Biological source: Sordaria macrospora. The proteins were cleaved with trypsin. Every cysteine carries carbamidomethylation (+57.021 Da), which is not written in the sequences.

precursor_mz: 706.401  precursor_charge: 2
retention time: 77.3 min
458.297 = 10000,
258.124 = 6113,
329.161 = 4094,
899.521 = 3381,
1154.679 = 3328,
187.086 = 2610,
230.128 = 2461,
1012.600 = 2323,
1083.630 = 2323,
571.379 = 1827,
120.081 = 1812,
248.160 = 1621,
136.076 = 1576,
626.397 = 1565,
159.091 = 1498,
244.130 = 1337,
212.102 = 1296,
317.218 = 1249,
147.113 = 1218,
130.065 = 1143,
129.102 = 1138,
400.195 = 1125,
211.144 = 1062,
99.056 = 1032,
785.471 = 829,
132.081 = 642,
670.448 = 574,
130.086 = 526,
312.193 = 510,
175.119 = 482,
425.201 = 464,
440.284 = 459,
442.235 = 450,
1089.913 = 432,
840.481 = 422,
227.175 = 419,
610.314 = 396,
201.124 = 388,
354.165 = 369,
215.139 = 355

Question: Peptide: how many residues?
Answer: Peptide length = 13 residues.

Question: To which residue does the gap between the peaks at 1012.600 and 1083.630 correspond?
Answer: Peak-to-peak difference 71.030; matches alanine (A), residue mass 71.037.

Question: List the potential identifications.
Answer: AWAALNDVLPLTK
Confidence: high

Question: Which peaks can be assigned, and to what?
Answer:
458.30: y4
258.12: b2
329.16: b3
899.52: y8
1154.68: y11
230.13: a2
1012.60: y9
1083.63: y10
571.38: y5
248.16: y2
159.09: immonium W
147.11: y1
129.10: y1-H2O
400.20: b4
211.14: LP internal
785.47: y7
670.45: y6
130.09: y1-NH3
312.19: PLT internal
440.28: y4-H2O
215.14: LT internal

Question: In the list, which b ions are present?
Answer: b2, b3 and b4.